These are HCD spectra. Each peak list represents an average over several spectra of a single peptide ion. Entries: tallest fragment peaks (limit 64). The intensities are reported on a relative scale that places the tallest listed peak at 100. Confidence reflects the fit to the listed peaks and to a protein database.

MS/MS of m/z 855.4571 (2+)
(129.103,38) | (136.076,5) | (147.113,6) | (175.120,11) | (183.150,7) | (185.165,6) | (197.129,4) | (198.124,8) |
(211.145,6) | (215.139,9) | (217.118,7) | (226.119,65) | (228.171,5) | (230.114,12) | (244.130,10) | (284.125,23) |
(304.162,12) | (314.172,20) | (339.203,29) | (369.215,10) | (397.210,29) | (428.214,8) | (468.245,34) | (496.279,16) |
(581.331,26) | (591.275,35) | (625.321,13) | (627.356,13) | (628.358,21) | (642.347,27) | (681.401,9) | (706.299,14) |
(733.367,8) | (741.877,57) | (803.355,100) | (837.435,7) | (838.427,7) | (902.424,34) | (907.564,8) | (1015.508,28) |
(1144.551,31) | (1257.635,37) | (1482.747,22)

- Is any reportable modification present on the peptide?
  Yes. Mods: deamidation on N10.

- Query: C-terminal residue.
  R (arginine).

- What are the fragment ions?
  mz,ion
175.12,y1
197.13,internal VP
198.12,internal PQ-CO
211.15,b2-NH3
226.12,internal PQ
228.17,b2
304.16,y2
339.20,internal PQL
468.25,internal PQLE
581.33,internal PQLEI
591.28,y5
706.30,y6
733.37,y13-NH3(2+)
741.88,y13(2+)
803.36,y7
902.42,y8
907.56,b8
1015.51,y9
1144.55,y10
1257.64,y11
1482.75,y13

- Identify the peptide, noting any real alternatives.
  1. KVPQLEIVPN[+0.9840]SAEER: very strong

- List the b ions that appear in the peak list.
  b2 and b8.

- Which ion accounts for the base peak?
  The peak at m/z 803.355 is assigned to y7, which represents the last 7 residues (PNSAEER), charge 1+.

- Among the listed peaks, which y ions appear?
  y1, y2, y5, y6, y7, y8, y9, y10, y11 and y13.

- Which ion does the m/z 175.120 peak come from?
  Ion: y1. m/z: 175.120. Corresponds to the last residue (R), charge 1+.